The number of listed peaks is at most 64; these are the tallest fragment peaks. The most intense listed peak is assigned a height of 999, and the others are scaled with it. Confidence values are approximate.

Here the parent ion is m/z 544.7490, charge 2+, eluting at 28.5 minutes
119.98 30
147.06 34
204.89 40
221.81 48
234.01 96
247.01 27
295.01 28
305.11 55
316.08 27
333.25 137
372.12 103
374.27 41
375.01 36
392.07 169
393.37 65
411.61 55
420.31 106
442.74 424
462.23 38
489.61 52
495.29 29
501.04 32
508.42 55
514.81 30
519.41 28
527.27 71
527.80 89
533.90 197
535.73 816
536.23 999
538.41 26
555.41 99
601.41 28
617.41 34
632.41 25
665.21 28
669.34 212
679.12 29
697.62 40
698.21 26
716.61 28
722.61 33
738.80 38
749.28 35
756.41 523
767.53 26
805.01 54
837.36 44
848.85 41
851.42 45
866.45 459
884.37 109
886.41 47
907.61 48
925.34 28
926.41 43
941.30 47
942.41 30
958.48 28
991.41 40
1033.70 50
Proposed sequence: FGQSNYSASK
Chance of being right: 99%
PTMs: none; Bonds covered: 8 of 9; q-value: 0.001; Protein match: Beta-ketoacyl-ACP reductase (dnm_055550, A0A975BQT5); Protein's organism: Desulfonema magnum
Matched peaks:
119.98 30 n/a
147.06 34 y1+
204.89 40 n/a
221.81 48 n/a
234.01 96 y2+
247.01 27 n/a
295.01 28 n/a
305.11 55 n/a
316.08 27 b3-NH3+
333.25 137 b3+
372.12 103 n/a
374.27 41 y4-H2O+
375.01 36 n/a
392.07 169 y4+
393.37 65 n/a
411.61 55 n/a
420.31 106 b4+
442.74 424 y8++
462.23 38 n/a
489.61 52 n/a
495.29 29 n/a
501.04 32 n/a
508.42 55 n/a
514.81 30 n/a
519.41 28 n/a
527.27 71 n/a
527.80 89 n/a
533.90 197 n/a
535.73 816 parent-H2O++
536.23 999 n/a
538.41 26 n/a
555.41 99 y5+
601.41 28 n/a
617.41 34 n/a
632.41 25 n/a
665.21 28 n/a
669.34 212 y6+
679.12 29 n/a
697.62 40 n/a
698.21 26 n/a
716.61 28 n/a
722.61 33 n/a
738.80 38 n/a
749.28 35 n/a
756.41 523 y7+
767.53 26 n/a
805.01 54 n/a
837.36 44 b8-H2O+
848.85 41 n/a
851.42 45 n/a
866.45 459 n/a
884.37 109 y8+
886.41 47 n/a
907.61 48 n/a
925.34 28 b9-NH3+
926.41 43 n/a
941.30 47 y9+
942.41 30 n/a
958.48 28 n/a
991.41 40 n/a
1033.70 50 n/a

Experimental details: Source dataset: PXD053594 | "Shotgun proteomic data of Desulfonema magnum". The specimen is from Desulfonema magnum str. Montpellier. Conditions of this sample: material: cells; medium: phenylacetate; extract: whole-cell lysate, in-solution tryptic digest (shotgun). The protein sample was treated with trypsin for digestion. Spectra were acquired on Bruker Daltonics amaZon series. MS2 resolution: low (0.5 m/z tolerance).